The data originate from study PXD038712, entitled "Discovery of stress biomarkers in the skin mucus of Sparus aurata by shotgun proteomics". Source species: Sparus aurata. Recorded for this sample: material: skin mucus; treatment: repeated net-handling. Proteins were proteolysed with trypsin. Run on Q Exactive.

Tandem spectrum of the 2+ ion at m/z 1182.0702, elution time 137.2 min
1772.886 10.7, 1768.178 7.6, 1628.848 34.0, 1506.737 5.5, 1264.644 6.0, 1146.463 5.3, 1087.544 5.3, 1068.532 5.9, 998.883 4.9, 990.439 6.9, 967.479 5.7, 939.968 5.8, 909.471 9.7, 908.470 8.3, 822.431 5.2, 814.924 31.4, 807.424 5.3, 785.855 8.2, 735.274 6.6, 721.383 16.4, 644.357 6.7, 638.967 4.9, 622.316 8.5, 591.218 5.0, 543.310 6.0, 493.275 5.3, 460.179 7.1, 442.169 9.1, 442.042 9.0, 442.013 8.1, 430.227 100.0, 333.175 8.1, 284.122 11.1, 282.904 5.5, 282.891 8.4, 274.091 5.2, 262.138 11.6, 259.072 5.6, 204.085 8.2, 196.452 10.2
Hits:
1. GDWTMGSPGPLQEVTYTIPADK (99%)
Molecular formula: C105H159N25O35S
Matched intensity: 64%
Backbone bonds with an ion: 11 of 21
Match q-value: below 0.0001
From protein: Far upstream element-binding protein 3-like (LOC115581238, A0A671TP45)
Protein positions: 346-367
Protein's organism: Sparus aurata
Neutral mass: 2362.126 Da
Peaks accounted for:
y2	262.138
PAD internal	284.122
y3	333.175
y4	430.227
b4-H2O	442.169
b4	460.179
PGPLQ internal	493.275
y5	543.310
b5	591.218
PGPLQE internal	622.316
y6	644.357
b7	735.274
y7	807.424
y15^2+	814.924
y8	908.470
y11	1264.644
y15	1628.848
y17	1772.886